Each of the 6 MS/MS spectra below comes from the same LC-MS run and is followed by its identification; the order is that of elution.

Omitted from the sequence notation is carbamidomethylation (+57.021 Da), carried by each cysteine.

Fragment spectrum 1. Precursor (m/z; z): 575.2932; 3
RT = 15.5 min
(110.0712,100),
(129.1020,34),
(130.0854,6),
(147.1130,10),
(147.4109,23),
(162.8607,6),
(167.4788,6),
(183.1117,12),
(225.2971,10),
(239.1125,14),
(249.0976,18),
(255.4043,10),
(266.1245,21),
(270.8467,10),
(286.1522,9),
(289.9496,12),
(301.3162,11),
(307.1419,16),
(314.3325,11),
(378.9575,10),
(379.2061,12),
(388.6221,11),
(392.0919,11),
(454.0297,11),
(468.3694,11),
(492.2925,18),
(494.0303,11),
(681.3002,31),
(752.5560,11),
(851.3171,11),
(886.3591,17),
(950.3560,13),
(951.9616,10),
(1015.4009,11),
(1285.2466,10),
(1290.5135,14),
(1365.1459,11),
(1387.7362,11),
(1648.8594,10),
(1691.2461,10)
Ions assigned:
immonium H: 110.07
y1-H2O: 129.10
y1-NH3: 130.09
y1: 147.11
b2-NH3: 249.10
b2: 266.12
y2: 307.14
b3: 379.21
b4: 492.29
y5: 681.30
Peptide call: HQIIHTGQKPYNCK (0.90)
Modified residues: only the fixed ones
Bond coverage: 6 of 13
Measured neutral mass: 1722.858 Da
Stretches of unproven order: H1-Q2, H5-K9, P10-N12

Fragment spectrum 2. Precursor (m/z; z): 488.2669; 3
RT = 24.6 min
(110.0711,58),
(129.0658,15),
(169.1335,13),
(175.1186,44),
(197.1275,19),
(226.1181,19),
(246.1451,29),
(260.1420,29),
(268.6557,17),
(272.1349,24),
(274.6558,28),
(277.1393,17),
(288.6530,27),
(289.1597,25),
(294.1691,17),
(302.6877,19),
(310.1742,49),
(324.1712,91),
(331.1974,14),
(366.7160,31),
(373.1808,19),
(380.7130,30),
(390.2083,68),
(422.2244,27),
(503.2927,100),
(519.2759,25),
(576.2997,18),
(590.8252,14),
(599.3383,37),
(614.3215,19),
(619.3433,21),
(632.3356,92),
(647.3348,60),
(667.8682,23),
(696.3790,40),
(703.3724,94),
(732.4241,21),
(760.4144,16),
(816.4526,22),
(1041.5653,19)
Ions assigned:
immonium H: 110.07
b2: 129.07
y1: 175.12
internal PQ: 226.12
b5++: 260.14
y2-NH3: 272.13
y2: 289.16
internal HR: 294.17
b6++: 324.17
y3-NH3: 373.18
b7++: 380.71
y3: 390.21
b4: 422.22
y4: 503.29
b5: 519.28
y10-NH3++: 590.83
y10++: 599.34
y5-H2O: 614.32
a6: 619.34
y5: 632.34
b6: 647.33
y11++: 667.87
y12++: 696.38
y6: 703.37
a7: 732.42
b7: 760.41
y7: 816.45
y9: 1041.57
Peptide call: AGHRPQLAELTNR (0.99)
Modified residues: none
Bond coverage: 12 of 12
Measured neutral mass: 1461.779 Da
Stretches of unproven order: none

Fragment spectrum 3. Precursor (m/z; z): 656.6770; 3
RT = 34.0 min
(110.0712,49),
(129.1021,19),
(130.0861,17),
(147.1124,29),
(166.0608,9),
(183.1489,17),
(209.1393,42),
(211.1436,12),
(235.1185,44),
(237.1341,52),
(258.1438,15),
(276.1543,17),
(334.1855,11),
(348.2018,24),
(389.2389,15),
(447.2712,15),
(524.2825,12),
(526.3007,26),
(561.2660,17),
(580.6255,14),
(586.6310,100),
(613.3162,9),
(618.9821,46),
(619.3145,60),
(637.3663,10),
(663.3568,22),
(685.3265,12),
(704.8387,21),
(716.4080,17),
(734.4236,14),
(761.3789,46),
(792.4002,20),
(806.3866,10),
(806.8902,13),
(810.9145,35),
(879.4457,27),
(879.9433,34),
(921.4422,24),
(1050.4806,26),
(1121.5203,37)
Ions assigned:
immonium H: 110.07
y1-H2O: 129.10
y1-NH3: 130.09
y1: 147.11
a2: 183.15
internal HV-CO: 209.14
b2: 211.14
internal PH: 235.12
internal HV: 237.13
y2-H2O: 258.14
y2: 276.15
internal PHV: 334.19
b3: 348.20
y3: 389.24
b4: 447.27
y4: 526.30
y9++: 561.27
y15+++: 586.63
y16+++: 618.98
y16+++ isotope: 619.31
y5: 663.36
y12++: 704.84
b7-H2O: 716.41
b7: 734.42
y13++: 761.38
y6: 792.40
y14++: 810.91
y15++: 879.45
y15++ isotope: 879.94
y7: 921.44
y8: 1050.48
y9: 1121.52
Peptide call: LPHVLSSIAEEEHHLEK (0.99)
Modified residues: none
Bond coverage: 15 of 16
Measured neutral mass: 1967.009 Da
Stretches of unproven order: none

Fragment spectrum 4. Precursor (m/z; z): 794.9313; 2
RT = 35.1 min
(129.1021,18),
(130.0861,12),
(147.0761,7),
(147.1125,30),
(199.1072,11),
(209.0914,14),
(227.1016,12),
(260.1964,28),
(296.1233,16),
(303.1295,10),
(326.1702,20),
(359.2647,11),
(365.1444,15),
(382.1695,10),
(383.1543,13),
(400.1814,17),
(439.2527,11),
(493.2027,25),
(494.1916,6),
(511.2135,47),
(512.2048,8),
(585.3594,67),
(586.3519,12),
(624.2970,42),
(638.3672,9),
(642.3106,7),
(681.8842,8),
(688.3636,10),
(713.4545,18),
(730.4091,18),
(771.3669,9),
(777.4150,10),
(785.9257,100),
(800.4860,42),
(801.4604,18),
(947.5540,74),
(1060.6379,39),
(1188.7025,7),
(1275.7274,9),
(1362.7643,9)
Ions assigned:
y1-H2O: 129.10
y1-NH3: 130.09
y1: 147.11
a2: 199.11
b2-H2O: 209.09
b2: 227.10
y2: 260.20
b3-H2O: 296.12
internal SSQ: 303.13
internal PEV: 326.17
y3: 359.26
b4-H2O: 383.15
internal PSSQ: 400.18
internal PEVI: 439.25
b5-H2O: 511.21
y5: 585.36
b6-H2O: 624.30
y11++: 638.37
b6: 642.31
y12++: 681.88
y6: 713.45
y13++: 730.41
b7-H2O: 771.37
precursor-H2O++: 785.93
y7: 800.49
y8: 947.55
y9: 1060.64
y10: 1188.70
y11: 1275.73
y12: 1362.76
Peptide call: EPSSQLFSKPEVIK (0.99)
Modified residues: none
Bond coverage: 12 of 13
Measured neutral mass: 1587.848 Da
Stretches of unproven order: P10-E11

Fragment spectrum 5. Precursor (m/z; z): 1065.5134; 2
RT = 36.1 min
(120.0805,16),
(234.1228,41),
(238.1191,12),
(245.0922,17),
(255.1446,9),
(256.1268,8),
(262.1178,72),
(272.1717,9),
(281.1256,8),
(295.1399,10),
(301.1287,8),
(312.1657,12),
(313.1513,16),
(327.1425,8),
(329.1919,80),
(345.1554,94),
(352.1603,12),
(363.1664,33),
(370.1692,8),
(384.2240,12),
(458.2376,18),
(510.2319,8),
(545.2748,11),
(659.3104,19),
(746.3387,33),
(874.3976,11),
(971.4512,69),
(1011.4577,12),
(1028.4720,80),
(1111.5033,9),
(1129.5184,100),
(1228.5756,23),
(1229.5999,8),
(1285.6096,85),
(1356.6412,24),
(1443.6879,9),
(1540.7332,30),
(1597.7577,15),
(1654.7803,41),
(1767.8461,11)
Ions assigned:
immonium F: 120.08
a2: 234.12
internal PSA-H2O: 238.12
b2-NH3: 245.09
y2-NH3: 255.14
internal PSA: 256.13
b2: 262.12
y2: 272.17
y3-NH3: 312.17
internal GPSA: 313.15
y3: 329.19
b3-H2O: 345.16
b3: 363.17
internal PGASG: 370.17
y4: 458.24
y5: 545.27
y7: 659.31
y8: 746.34
y10: 874.40
y11: 971.45
y12-NH3: 1011.46
y12: 1028.47
y13-H2O: 1111.50
y13: 1129.52
y14: 1228.58
y15: 1285.61
y16: 1356.64
y17: 1443.69
y18: 1540.73
y19: 1597.76
y20: 1654.78
y21: 1767.85
Peptide call: NFTLGGPSAGVTGPGASGGSEGPR (0.99)
Modified residues: none
Bond coverage: 19 of 23
Measured neutral mass: 2129.012 Da
Stretches of unproven order: N1-F2, G15-A16, P23-R24

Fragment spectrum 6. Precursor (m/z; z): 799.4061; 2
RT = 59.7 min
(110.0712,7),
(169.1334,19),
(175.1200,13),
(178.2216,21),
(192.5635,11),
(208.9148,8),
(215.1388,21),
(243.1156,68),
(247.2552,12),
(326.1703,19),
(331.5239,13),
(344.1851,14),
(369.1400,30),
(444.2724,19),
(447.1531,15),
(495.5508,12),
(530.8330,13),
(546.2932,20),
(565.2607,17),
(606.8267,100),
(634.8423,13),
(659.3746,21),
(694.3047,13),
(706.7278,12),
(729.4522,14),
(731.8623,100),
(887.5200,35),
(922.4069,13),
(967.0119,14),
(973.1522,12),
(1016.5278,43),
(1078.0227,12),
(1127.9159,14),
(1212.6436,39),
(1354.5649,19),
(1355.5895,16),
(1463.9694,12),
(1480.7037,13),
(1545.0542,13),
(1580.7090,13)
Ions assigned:
y1: 175.12
internal PVE: 326.17
b3-NH3: 369.14
y4: 546.29
b5-NH3: 565.26
y10++: 606.83
y5: 659.37
b6-NH3: 694.30
b8-NH3: 922.41
y8: 1016.53
y10: 1212.64
Peptide call: QEQPVEEVLEELR (0.90)
Modified residues: none
Bond coverage: 5 of 12
Measured neutral mass: 1596.798 Da
Stretches of unproven order: Q1-Q3, P4-V5, E6-V8, E10-L12

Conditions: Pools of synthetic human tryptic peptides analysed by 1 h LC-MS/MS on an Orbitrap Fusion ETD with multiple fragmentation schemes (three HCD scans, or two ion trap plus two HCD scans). Sample details: run type: standard. Peptide fragmentation: HCD. These are synthetic peptides, not a digest.